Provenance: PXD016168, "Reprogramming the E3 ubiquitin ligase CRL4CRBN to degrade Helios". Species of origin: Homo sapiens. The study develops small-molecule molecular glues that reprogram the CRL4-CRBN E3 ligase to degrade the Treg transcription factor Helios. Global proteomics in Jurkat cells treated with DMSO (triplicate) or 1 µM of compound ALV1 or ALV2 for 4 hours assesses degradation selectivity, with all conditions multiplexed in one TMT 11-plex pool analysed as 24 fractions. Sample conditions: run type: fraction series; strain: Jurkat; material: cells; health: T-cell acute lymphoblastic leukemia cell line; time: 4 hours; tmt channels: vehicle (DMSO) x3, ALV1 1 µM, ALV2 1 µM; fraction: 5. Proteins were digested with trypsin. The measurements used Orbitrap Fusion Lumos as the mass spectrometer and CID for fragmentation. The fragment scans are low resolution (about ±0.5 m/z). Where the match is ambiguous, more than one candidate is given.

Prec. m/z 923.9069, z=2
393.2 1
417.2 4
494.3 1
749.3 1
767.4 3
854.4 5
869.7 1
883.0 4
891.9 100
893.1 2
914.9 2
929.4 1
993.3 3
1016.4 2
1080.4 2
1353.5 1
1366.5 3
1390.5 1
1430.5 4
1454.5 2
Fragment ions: {"417.2": "y4", "993.3": "y9", "393.2": "b1 +[TMT6plex]-Y", "494.3": "b2 +T", "767.4": "b4 +SW", "854.4": "b5 +S", "1430.5": "b10"}
Leading candidate: [TMT6plex]-YTSWSPM[Oxidation]GC[Carbamidomethyl]DANGR [90%]
Molecular formula: C74[13C]4H116N21[15N]O26S2
Calculated monoisotopic mass: 1845.7977 Da
Backbone bonds with an ion: 5 of 13
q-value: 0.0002
Protein: General transcription factor 3C polypeptide 4 (GTF3C4, Q9UKN8)
Location: 166-179
Order taken from the database: S3-W4, P6-D10, A11-R14